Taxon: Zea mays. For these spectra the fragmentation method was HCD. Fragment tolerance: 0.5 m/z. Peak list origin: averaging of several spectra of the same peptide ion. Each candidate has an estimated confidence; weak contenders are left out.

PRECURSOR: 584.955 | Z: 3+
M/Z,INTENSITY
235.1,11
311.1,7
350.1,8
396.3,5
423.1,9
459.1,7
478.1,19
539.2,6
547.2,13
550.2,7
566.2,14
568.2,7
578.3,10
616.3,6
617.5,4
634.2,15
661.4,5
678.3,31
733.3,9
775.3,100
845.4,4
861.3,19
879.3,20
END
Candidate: NLSPHDQSVPTTGTNGK
Estimated confidence: 90%
Molecular formula: C72H117N23O28 | Share of listed intensity explained: 56%
Peak labels: 678.3 -> y7, 547.2 -> y16(3+), 879.3 -> b8, 459.1 -> y5-NH3, 861.3 -> b8-H2O, 775.3 -> y8 or b15(2+)